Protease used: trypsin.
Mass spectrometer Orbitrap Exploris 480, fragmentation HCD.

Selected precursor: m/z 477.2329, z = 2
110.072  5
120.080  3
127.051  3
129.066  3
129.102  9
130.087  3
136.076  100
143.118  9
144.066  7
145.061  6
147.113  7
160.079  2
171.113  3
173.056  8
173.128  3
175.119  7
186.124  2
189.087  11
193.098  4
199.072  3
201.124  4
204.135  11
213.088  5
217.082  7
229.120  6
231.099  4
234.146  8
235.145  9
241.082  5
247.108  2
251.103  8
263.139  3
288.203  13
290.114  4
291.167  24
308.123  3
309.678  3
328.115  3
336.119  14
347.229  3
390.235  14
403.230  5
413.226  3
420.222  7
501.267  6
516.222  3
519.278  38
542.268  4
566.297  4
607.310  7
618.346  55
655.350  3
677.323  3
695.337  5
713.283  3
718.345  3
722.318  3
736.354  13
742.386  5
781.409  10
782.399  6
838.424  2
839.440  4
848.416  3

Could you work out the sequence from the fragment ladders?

At charge 2+, a precursor m/z of 477.2329 gives a neutral mass of 952.451 Da.

From a start of water plus a proton (19.018), the y ions read from the C-terminal end:
y1 147.113: +128.095 = K
y2 204.135: +57.022 = G
y3 291.167: +87.032 = S
y4 390.235: +99.068 = V
y5 519.278: +129.043 = E
y6 618.346: +99.068 = V
y7 781.409: +163.063 = Y
y8 838.424: +57.015 = G
How far from the last y ion to MH+? 115.03 = D

Here is the b series, read from the N-terminus and starting from a proton (1.007):
b2 173.056: +172.049 = a gap that could be D + G
b3 336.119: +163.063 = Y

The peptide matched here is DGYVEVSGK; its mass is calculated as 952.450 Da.

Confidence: 99%
Assignments: imm(Y) 136.076, y6 618.346, y5 519.278, y3 291.167, y4 390.235, b3 336.119, y2 204.135, y7 781.409, y1-H2O 129.102, int YV-CO 235.145, b2 173.056, y1 147.113, y5-H2O 501.267, a2 145.061, int VE 229.120, int VE-CO 201.124, y1-NH3 130.087, int YV 263.139, a3 308.123, y6(2+) 309.678, y2-H2O 186.124, y8 838.424